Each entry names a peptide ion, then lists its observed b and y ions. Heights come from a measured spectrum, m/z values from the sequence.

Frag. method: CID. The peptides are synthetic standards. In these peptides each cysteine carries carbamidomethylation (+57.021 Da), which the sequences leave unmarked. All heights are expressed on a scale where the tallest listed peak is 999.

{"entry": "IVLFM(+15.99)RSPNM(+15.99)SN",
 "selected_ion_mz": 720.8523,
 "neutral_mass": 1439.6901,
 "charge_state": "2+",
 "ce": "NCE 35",
 "ms2": [[213.160, 53, "b2"], [220.093, 16, "y2"], [326.244, 94, "b3"], [367.128, 55, "y3"], [411.182, 3, "y7++"], [432.244, 4, "b7++"], [473.312, 60, "b4"], [481.171, 35, "y4"], [484.700, 15, "y8++"], [537.792, 50, "b9++"], [558.234, 245, "y9++"], [578.224, 629, "y5"], [611.310, 311, "b10++"], [614.776, 999, "y10++"], [620.348, 107, "b5"], [654.826, 266, "b11++"], [664.310, 54, "y11++"], [665.256, 269, "y6"], [776.449, 301, "b6"], [821.357, 283, "y7"], [863.481, 889, "b7"], [960.534, 19, "b8"], [968.392, 338, "y8"], [1074.576, 150, "b9"], [1115.461, 334, "y9"], [1221.612, 62, "b10"], [1228.545, 194, "y10"], [1308.644, 5, "b11"], [1327.613, 2, "y11"]]}

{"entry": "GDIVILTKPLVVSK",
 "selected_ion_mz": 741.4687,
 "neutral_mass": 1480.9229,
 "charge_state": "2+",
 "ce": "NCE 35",
 "ms2": [[234.145, 79, "y2"], [286.140, 221, "b3"], [333.213, 107, "y3"], [385.208, 337, "b4"], [432.282, 29, "y4"], [436.284, 12, "y8++"], [469.289, 7, "b9++"], [492.826, 55, "y9++"], [498.292, 347, "b5"], [525.832, 6, "b10++"], [545.366, 15, "y5"], [549.368, 358, "y10++"], [575.366, 7, "b11++"], [598.902, 341, "y11++"], [611.376, 205, "b6"], [642.419, 540, "y6"], [655.445, 540, "y12++"], [668.416, 18, "b13++"], [712.424, 164, "b7"], [770.513, 407, "y7"], [840.519, 17, "b8"], [871.561, 989, "y8"], [937.572, 16, "b9"], [984.645, 999, "y9"], [1050.656, 36, "b10"], [1097.729, 520, "y10"], [1149.724, 145, "b11"], [1196.798, 62, "y11"], [1248.793, 208, "b12"], [1335.825, 60, "b13"]]}

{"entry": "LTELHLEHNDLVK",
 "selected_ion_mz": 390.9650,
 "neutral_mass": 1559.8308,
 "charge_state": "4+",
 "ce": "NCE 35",
 "ms2": [[147.113, 6, "y1"], [180.136, 1, "y3++"], [215.139, 26, "b2"], [237.650, 1, "y4++"], [246.181, 5, "y2"], [294.671, 8, "y5++"], [297.666, 7, "b5++"], [323.178, 2, "y8+++"], [325.175, 11, "b8+++"], [344.182, 3, "b3"], [354.208, 2, "b6++"], [359.265, 13, "y3"], [363.189, 17, "b9+++"], [363.201, 17, "y6++"], [368.865, 9, "y9+++"], [401.532, 17, "b10+++"], [406.559, 75, "y10+++"], [418.729, 4, "b7++"], [427.722, 4, "y7++"], [439.226, 5, "b11+++"], [449.574, 193, "y11+++"], [457.266, 2, "b4"], [472.249, 9, "b12+++"], [474.292, 9, "y4"], [483.256, 999, "y12+++"], [544.280, 3, "b9++"], [552.793, 35, "y9++"], [588.335, 12, "y5"], [594.325, 3, "b5"], [601.794, 21, "b10++"], [609.336, 93, "y10++"], [658.336, 20, "b11++"], [673.857, 5, "y11++"], [707.409, 1, "b6"], [707.870, 1, "b12++"], [724.381, 1, "y12++"], [725.394, 2, "y6"], [836.451, 1, "b7"], [854.437, 1, "y7"], [967.521, 1, "y8"], [973.510, 1, "b8"], [1202.580, 1, "b10"]]}

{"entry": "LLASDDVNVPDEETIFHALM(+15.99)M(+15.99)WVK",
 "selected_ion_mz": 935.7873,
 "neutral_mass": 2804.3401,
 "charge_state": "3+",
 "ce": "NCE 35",
 "ms2": [[290.152, 1, "y4++"], [298.213, 21, "b3"], [385.245, 12, "b4"], [420.211, 7, "y6++"], [432.261, 9, "y3"], [500.271, 31, "b5"], [524.259, 20, "y8++"], [579.296, 28, "y4"], [615.298, 31, "b6"], [654.336, 20, "y10++"], [714.367, 58, "b7"], [726.331, 20, "y5"], [769.381, 27, "y12++"], [828.410, 56, "b8"], [833.902, 38, "y13++"], [839.415, 53, "y6"], [891.415, 61, "y14++"], [910.453, 95, "y7"], [927.478, 36, "b9"], [939.942, 204, "y15++"], [948.455, 14, "b17++"], [983.973, 49, "b18++"], [989.476, 288, "y16++"], [1024.531, 21, "b10"], [1040.515, 96, "b19++"], [1046.498, 909, "y17++"], [1047.511, 137, "y8"], [1096.032, 264, "y18++"], [1114.033, 31, "b20++"], [1139.558, 32, "b11"], [1153.545, 356, "y19++"], [1187.551, 13, "b21++"], [1194.580, 56, "y9"], [1211.059, 333, "y20++"], [1254.575, 627, "y21++"], [1268.600, 6, "b12"], [1290.093, 999, "y22++"], [1307.664, 19, "y10"], [1330.125, 36, "b23++"], [1346.635, 16, "y23++"], [1397.643, 9, "b13"], [1408.712, 13, "y11"], [1498.691, 9, "b14"], [1537.754, 8, "y12"], [1611.775, 3, "b15"], [1666.797, 1, "y13"], [1758.843, 1, "b16"], [1878.876, 13, "y15"]]}

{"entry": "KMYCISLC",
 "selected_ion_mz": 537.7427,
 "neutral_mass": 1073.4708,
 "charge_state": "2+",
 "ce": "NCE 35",
 "ms2": [[179.048, 479, "y1"], [260.143, 41, "b2"], [292.122, 252, "b4++"], [292.133, 252, "y2"], [379.165, 661, "y3"], [392.180, 12, "b6++"], [423.206, 150, "b3"], [448.722, 59, "b7++"], [492.249, 251, "y4"], [583.237, 143, "b4"], [652.279, 175, "y5"], [696.321, 999, "b5"], [783.353, 334, "b6"], [815.343, 157, "y6"], [896.437, 870, "b7"], [946.383, 10, "y7"]]}

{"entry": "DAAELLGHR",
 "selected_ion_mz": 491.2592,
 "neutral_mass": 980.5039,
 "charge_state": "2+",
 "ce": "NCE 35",
 "ms2": [[175.119, 59, "y1"], [187.071, 114, "b2"], [241.645, 6, "y4++"], [258.108, 115, "b3"], [298.187, 27, "y5++"], [312.178, 96, "y2"], [362.709, 66, "y6++"], [369.199, 676, "y3"], [387.151, 195, "b4"], [398.227, 402, "y7++"], [404.203, 4, "b8++"], [433.746, 239, "y8++"], [482.283, 999, "y4"], [500.235, 122, "b5"], [595.367, 415, "y5"], [613.319, 117, "b6"], [670.341, 27, "b7"], [724.410, 244, "y6"], [795.447, 124, "y7"], [807.400, 78, "b8"]]}

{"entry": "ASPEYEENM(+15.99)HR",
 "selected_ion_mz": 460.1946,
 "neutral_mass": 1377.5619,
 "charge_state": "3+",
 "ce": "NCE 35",
 "ms2": [[159.076, 72, "b2"], [175.119, 1, "y1"], [230.110, 1, "y3++"], [256.129, 1, "b3"], [287.132, 6, "y4++"], [312.178, 2, "y2"], [351.653, 8, "y5++"], [385.172, 3, "b4"], [416.174, 6, "y6++"], [459.213, 1, "y3"], [497.706, 28, "y7++"], [548.235, 1, "b5"], [562.227, 26, "y8++"], [573.256, 3, "y4"], [602.732, 3, "b10++"], [610.754, 999, "y9++"], [654.270, 22, "y10++"], [677.278, 1, "b6"], [702.299, 1, "y5"], [806.320, 1, "b7"], [831.341, 1, "y6"], [920.363, 1, "b8"], [994.405, 1, "y7"], [1123.447, 1, "y8"]]}